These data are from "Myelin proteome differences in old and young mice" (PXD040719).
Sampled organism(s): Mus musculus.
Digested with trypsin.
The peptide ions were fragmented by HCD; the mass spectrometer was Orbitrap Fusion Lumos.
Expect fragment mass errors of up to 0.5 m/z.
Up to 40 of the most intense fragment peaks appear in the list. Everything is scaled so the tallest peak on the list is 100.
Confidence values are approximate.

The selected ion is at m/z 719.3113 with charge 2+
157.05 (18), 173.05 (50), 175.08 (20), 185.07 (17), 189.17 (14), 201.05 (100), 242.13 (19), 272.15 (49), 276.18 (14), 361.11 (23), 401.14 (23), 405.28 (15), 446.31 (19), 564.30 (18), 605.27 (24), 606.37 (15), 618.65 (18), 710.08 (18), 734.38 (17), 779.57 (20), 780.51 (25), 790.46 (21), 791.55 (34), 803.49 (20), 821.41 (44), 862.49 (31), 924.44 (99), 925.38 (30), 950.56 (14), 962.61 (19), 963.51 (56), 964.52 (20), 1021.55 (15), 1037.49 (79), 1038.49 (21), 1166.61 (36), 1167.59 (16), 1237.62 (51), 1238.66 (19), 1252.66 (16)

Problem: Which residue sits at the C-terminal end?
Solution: R (arginine).

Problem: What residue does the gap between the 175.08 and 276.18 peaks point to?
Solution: The match is threonine (T): gap 101.10, residue mass 101.05.

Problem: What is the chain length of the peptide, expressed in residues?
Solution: 13 amino acid residues.

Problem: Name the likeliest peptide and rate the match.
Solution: AEAELCSEAEETR (prob. 0.99)

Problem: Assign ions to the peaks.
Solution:
ion	m/z
b2	201.05
y8	924.44
y9	1037.49
y11	1237.62
a2	173.05
b3	272.15
y7	821.41
y10	1166.61
y8 isotope	925.38
y5	605.27
b4	401.14
y9 isotope	1038.49
y1	175.08
y11 isotope	1238.66
y1-H2O	157.05
y6	734.38
y10 isotope	1167.59
y3	405.28
y2	276.18